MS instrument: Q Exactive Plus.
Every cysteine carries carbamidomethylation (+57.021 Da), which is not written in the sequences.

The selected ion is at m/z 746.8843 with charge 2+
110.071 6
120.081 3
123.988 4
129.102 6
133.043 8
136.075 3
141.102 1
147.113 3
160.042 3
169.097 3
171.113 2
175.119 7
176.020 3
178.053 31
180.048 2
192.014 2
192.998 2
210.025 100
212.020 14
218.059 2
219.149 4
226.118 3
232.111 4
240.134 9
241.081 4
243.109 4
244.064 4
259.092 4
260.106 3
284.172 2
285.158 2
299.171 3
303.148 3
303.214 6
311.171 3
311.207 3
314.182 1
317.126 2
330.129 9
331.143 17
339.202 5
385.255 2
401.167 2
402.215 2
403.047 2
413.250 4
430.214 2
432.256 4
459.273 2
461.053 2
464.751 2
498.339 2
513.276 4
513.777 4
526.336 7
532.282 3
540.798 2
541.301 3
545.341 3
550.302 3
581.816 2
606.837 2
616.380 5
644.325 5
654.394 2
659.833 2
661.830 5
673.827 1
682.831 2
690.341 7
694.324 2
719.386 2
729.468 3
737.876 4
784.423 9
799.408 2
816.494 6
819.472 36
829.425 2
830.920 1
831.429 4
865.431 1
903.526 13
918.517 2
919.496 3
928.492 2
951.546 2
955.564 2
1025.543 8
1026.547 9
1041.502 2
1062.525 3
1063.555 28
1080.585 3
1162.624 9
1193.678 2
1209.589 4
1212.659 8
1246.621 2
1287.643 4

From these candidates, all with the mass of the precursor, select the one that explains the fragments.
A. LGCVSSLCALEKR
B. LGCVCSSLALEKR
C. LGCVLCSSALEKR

Candidate B: LGCVCSSLALEKR.

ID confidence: 99%
What each peak is: 175.119 [y(1)], 303.214 [y(2)], 432.256 [y(3)], 545.341 [y(4)], 616.380 [y(5)], 729.468 [y(6)], 816.494 [y(7)], 903.526 [y(8)], 1063.555 [y(9)], 532.282 [y(9)(2+)], 1162.624 [y(10)], 581.816 [y(10)(2+)], 661.830 [y(11)(2+)], 690.341 [y(12)(2+)], 171.113 [b(2)], 331.143 [b(3)], 430.214 [b(4)], 659.833 [b(12)(2+)], 303.148 [a(3)], 402.215 [a(4)], 737.876 [prec-18(2+)], 317.126 [GCV internal], 133.043 [imm. C(cam)]